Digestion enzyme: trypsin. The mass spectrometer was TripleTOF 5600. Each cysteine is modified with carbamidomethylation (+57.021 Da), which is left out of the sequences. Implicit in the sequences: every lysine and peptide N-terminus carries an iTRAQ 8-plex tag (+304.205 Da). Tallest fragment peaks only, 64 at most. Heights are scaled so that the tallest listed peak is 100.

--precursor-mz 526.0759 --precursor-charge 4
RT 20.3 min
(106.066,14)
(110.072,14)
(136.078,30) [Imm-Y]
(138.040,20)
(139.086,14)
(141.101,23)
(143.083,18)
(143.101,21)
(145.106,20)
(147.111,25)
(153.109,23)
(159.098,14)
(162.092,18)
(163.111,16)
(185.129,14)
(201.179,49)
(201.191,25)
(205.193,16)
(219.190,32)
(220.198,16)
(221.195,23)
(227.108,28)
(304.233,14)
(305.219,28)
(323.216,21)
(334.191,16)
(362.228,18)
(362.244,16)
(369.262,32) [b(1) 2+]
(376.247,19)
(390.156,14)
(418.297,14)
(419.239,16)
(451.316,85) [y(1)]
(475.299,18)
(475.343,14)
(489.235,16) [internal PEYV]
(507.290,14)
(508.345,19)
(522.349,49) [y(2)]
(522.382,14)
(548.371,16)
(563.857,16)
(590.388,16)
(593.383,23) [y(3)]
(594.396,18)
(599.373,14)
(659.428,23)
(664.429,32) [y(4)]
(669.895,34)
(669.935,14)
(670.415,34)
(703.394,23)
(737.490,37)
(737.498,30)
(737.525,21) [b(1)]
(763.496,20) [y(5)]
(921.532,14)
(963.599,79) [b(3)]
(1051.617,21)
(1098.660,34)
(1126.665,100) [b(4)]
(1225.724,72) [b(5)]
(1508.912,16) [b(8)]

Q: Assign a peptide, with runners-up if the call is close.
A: KPEYVIVAAAK
Estimated probability: 99%
Also possible: nothing close

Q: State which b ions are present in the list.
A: b1, b3, b4, b5 and b8.